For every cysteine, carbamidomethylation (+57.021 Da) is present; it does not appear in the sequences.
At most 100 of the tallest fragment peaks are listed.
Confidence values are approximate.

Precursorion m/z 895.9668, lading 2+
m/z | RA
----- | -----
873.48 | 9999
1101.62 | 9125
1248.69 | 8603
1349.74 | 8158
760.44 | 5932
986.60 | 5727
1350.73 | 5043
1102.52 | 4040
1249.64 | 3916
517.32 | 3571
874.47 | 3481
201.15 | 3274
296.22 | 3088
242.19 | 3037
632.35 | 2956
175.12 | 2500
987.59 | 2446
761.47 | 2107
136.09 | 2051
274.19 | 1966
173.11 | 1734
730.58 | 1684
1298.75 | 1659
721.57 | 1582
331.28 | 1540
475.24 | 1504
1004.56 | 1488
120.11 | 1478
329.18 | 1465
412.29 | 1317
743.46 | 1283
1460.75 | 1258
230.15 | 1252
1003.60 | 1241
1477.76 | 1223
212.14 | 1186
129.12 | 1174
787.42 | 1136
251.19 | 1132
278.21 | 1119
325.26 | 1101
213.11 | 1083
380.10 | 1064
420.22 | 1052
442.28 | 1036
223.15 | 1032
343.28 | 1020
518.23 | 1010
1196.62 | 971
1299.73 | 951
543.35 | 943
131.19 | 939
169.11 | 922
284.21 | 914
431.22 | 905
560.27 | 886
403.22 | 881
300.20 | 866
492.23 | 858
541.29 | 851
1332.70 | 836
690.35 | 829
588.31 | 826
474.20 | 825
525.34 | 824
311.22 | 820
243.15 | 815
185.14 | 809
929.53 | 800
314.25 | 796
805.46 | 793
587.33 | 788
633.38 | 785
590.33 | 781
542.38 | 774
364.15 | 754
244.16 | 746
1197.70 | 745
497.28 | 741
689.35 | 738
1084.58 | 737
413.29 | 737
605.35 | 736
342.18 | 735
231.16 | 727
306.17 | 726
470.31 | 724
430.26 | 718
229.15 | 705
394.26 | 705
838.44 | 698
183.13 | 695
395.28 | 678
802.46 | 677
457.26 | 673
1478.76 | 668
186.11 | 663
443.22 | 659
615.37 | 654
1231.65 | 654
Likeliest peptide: LSLQTFDILQDNEVR (0.99)
Calculated mass: 1789.9210 Da
Precursor error: -1.1 ppm
Matched intensity: 64%
Cleavages seen: 13 of 14
Order not fixed by the main ion series: L1-S2
Peak annotations:
120.11,imm. F
173.11,a2
175.12,y1
183.13,b2-H2O
201.15,b2
274.19,y2
296.22,b3-H2O
314.25,b3
403.22,y3
442.28,b4
517.32,y4
518.23,y4 isotope
525.34,b5-H2O
543.35,b5
615.37,y5-NH3
632.35,y5
633.38,y5 isotope
690.35,b6
743.46,y6-NH3
760.44,y6
761.47,y6 isotope
787.42,b7-H2O
805.46,b7
873.48,y7
874.47,y7 isotope
986.60,y8
987.59,y8 isotope
1003.60,a9
1084.58,y9-NH3
1101.62,y9
1102.52,y9 isotope
1231.65,y10-NH3
1248.69,y10
1249.64,y10 isotope
1332.70,y11-NH3
1349.74,y11
1350.73,y11 isotope
1460.75,y12-NH3
1477.76,y12
1478.76,y12 isotope

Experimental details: This one is from Exaiptasia diaphana. The protease used was trypsin. The instrument was Orbitrap Fusion Lumos, and the fragmentation method was HCD. The fragment scans are low resolution (about ±0.5 m/z).